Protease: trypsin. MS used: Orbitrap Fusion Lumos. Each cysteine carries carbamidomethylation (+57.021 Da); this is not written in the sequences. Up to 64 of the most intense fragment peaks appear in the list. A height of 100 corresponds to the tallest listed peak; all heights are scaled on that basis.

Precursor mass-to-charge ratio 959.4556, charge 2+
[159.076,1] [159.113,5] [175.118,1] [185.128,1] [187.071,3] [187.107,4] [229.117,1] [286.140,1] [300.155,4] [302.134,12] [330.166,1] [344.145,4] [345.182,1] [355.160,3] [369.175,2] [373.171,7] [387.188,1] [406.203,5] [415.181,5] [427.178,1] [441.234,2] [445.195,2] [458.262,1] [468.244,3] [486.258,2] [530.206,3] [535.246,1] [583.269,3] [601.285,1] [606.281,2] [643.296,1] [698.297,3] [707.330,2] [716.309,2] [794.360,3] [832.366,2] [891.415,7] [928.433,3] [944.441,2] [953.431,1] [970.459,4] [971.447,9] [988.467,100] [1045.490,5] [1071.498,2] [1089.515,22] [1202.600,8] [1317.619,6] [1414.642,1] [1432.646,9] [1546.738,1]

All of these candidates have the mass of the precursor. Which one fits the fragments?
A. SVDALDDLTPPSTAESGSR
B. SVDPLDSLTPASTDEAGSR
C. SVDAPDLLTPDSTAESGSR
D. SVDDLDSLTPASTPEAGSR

The answer is A, SVDALDDLTPPSTAESGSR. Number of matched b and y ions: 18 for A, 3 for B, 9 for C and 3 for D.

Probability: 99%
Fragment matches: 159.076 is int DA-CO; 159.113 is a2; 175.118 is y1; 185.128 is int AL; 187.071 is int DA; 187.107 is b2; 229.117 is int LD; 286.140 is int VDA; 300.155 is int DAL; 302.134 is b3; 330.166 is int DLT; 344.145 is int LDD; 355.160 is b4-H2O; 373.171 is b4; 406.203 is y4; 415.181 is int DALD; 445.195 is int DDLT; 458.262 is a5; 468.244 is b5-H2O; 486.258 is b5; 535.246 is y5; 583.269 is b6-H2O; 601.285 is b6; 606.281 is y6; 698.297 is b7-H2O; 707.330 is y7; 716.309 is b7; 794.360 is y8; 891.415 is y9; 970.459 is y10-H2O; 971.447 is y10-NH3; 988.467 is y10; 1071.498 is y11-H2O; 1089.515 is y11; 1202.600 is y12; 1317.619 is y13; 1414.642 is y14-H2O; 1432.646 is y14